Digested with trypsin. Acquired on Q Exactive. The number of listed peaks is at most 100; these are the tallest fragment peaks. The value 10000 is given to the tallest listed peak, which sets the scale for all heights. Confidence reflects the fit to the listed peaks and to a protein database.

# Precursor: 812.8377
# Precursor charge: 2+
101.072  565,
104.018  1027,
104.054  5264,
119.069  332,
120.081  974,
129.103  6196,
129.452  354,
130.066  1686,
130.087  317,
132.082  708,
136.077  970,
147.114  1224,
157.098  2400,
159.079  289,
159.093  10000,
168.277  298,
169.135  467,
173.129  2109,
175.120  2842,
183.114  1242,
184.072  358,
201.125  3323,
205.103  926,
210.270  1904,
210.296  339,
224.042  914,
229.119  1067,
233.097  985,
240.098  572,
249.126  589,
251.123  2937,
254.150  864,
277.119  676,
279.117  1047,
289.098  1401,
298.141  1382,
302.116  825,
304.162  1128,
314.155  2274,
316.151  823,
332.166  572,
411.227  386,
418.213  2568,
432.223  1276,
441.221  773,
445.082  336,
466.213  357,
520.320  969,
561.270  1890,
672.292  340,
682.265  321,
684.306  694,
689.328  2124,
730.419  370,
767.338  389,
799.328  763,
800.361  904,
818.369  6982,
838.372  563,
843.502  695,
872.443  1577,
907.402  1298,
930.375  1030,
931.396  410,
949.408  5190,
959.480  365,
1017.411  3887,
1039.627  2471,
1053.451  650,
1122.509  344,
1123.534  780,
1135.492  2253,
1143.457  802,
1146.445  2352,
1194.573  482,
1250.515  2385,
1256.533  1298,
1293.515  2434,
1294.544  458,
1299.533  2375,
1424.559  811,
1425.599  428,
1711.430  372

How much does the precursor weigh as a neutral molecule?
(m/z − 1.00728) × 2 = 1623.661 Da.

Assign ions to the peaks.
y1 at 147.114; y3 at 441.221; y5 at 684.306; y6 at 799.328; y7 at 930.375; y8 at 1017.411; y9 at 1146.445; y10 at 1293.515; y11 at 1424.559; b2 at 201.125; b3 at 332.166; y1-H2O at 129.103; y1-NH3 at 130.087; b2-H2O at 183.114; b3-H2O at 314.155; a2 at 173.129; immonium M at 104.054; immonium F at 120.081; immonium Y at 136.077

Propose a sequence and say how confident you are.
1. VTMFESMDNEYMK (confident, 99%)